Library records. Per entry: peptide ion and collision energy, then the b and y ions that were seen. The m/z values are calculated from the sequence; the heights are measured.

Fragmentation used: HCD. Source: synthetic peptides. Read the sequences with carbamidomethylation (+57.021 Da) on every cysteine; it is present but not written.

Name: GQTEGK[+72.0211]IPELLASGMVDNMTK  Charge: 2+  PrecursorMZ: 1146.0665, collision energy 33
x=147.11 y=63 = y1
x=186.09 y=102 = b2
x=248.16 y=62 = y2
x=287.14 y=149 = b3
x=379.20 y=57 = y3
x=416.18 y=44 = b4
x=473.20 y=47 = b5
x=493.24 y=115 = y4
x=563.29 y=44 = b10^2
x=608.27 y=145 = y5
x=640.32 y=50 = y12^2
x=673.32 y=108 = b6
x=707.34 y=126 = y6
x=786.40 y=62 = b7
x=838.38 y=40 = y7
x=895.40 y=190 = y8
x=982.43 y=248 = y9
x=1053.47 y=210 = y10
x=1166.55 y=197 = y11
x=1279.64 y=90 = y12
x=1309.70 y=48 = b12
x=1408.68 y=50 = y13
x=1505.73 y=999 = y14
x=1618.82 y=114 = y15

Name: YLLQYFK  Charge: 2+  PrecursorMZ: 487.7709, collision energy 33
x=147.11 y=248 = y1
x=277.15 y=271 = b2
x=294.18 y=422 = y2
x=390.24 y=19 = b3
x=457.24 y=600 = y3
x=518.30 y=42 = b4
x=585.30 y=240 = y4
x=681.36 y=20 = b5
x=698.39 y=999 = y5
x=811.47 y=382 = y6

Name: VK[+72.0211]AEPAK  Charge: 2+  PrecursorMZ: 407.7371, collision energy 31
x=147.11 y=362 = y1
x=218.15 y=109 = y2
x=250.64 y=7 = b4^2
x=258.14 y=2 = y5^2
x=299.17 y=17 = b5^2
x=300.19 y=463 = b2
x=315.20 y=979 = y3
x=334.68 y=1 = b6^2
x=358.20 y=243 = y6^2
x=371.23 y=178 = b3
x=444.25 y=89 = y4
x=500.27 y=197 = b4
x=515.28 y=999 = y5
x=597.32 y=18 = b5
x=668.36 y=31 = b6
x=715.40 y=747 = y6

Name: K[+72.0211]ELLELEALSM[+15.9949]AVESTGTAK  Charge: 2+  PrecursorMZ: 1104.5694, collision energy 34
x=147.11 y=163 = y1
x=218.15 y=77 = y2
x=330.17 y=751 = b2
x=443.25 y=999 = b3
x=477.27 y=138 = y5
x=556.33 y=117 = b4
x=564.30 y=300 = y6
x=685.38 y=168 = b5
x=693.34 y=364 = y7
x=792.41 y=170 = y8
x=863.45 y=109 = y9
x=1097.51 y=320 = y11
x=1198.66 y=163 = b10
x=1210.60 y=162 = y12
x=1281.64 y=228 = y13
x=1410.68 y=142 = y14
x=1523.76 y=132 = y15

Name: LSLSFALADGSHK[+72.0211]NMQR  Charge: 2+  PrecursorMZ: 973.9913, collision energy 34
x=175.12 y=999 = y1
x=201.12 y=323 = b2
x=548.26 y=115 = y4
x=748.38 y=187 = y5
x=885.44 y=137 = y6
x=1029.49 y=534 = y8
x=1144.52 y=369 = y9
x=1215.55 y=407 = y10
x=1328.64 y=257 = y11